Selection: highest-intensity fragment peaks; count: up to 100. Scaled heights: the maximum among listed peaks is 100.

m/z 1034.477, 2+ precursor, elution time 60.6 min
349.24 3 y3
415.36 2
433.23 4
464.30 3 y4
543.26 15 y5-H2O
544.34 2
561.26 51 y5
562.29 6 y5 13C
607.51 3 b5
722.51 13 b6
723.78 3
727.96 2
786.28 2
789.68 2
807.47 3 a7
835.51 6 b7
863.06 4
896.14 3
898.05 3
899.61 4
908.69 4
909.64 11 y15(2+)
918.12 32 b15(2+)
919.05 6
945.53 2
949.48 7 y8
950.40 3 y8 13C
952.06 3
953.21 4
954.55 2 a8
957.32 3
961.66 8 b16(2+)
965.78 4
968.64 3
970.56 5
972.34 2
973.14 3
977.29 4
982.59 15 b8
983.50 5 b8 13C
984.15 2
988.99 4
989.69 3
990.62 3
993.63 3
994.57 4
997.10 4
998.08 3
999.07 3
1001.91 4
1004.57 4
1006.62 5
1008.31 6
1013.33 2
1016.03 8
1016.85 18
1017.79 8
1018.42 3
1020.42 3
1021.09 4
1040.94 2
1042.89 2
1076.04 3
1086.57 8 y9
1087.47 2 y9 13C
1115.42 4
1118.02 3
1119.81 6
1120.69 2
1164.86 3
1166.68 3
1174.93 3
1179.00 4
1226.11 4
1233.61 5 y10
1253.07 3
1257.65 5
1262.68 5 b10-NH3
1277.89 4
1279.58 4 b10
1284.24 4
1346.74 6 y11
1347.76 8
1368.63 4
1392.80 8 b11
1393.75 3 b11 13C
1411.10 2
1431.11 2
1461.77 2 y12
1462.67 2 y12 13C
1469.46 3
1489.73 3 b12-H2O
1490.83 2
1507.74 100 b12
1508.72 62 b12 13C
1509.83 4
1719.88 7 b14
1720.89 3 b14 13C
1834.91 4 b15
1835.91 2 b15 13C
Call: HLNEIDLFHC[Carbamidomethyl]IDPN[Deamidated]DSK
Confidence in the match: confident
Modified residues: carbamidomethylation on C10 and deamidation on N14; Elemental formula: C89H134N24O31S; Intensity explained: 62%; Backbone bonds with an ion: 13 of 16; Source protein: Prostaglandin E synthase 3 (Ptges3, Q9R0Q7); Residues: 49-65; Residues the ladder does not order: H1-L2, N3-I5

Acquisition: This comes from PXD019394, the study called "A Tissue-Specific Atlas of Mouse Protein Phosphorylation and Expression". Biological source: Mus musculus. The sample: run type: fraction series; material: brain; extract: whole proteome, in-gel tryptic digest; fraction: 11. For digestion, trypsin was used. Instrument = LTQ Orbitrap; fragmentation = CID. Fragment masses are of low resolution, good to about 0.5 m/z.